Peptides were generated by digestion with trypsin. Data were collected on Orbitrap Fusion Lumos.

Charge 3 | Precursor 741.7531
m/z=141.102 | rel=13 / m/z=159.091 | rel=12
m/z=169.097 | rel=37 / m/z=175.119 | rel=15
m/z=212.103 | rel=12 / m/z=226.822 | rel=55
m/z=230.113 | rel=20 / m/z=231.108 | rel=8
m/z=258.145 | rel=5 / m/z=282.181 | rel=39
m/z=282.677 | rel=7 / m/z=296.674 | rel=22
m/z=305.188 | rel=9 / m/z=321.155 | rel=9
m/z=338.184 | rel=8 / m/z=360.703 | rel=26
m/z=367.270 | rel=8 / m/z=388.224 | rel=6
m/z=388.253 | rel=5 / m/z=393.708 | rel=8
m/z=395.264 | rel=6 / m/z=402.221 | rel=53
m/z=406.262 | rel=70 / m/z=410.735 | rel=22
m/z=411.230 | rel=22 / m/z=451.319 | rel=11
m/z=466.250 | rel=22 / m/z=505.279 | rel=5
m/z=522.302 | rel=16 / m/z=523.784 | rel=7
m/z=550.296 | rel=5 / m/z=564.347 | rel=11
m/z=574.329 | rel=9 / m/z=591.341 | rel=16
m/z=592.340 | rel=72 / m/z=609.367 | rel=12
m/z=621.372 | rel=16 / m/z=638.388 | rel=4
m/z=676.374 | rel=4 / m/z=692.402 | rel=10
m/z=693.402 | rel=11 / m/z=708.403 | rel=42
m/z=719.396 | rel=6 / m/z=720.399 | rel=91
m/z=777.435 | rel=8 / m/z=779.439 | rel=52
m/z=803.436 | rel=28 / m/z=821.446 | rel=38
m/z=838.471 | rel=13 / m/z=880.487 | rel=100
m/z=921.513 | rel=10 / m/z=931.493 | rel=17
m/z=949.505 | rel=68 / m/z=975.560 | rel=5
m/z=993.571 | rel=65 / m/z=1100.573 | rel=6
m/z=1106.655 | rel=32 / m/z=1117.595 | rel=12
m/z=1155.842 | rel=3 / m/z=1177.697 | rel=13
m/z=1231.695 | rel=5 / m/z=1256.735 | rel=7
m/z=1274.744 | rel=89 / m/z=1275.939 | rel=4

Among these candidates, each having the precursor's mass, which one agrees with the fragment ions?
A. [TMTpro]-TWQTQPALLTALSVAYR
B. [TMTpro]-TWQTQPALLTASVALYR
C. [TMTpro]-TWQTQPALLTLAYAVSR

B

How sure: firm
Matched peaks:
mz,ion
175.12,y1
338.18,y2
522.30,y4
621.37,y5
708.40,y6
779.44,y7
880.49,y8
993.57,y9
1106.66,y10
1177.70,y11
1274.74,y12
406.26,b1
592.34,b2
720.40,b3
821.45,b4
949.51,b5
1117.60,b7
321.16,y2-NH3
505.28,y4-NH3
975.56,y9-H2O
1256.74,y12-H2O
574.33,b2-H2O
803.44,b4-H2O
931.49,b5-H2O
1100.57,b7-NH3
564.35,a2
692.40,a3
921.51,a5
141.10,PA-CO internal
169.10,PA internal
212.10,QT-H2O internal
230.11,QT internal
258.15,ASV internal
282.18,PAL internal
395.26,PALL internal
159.09,immonium W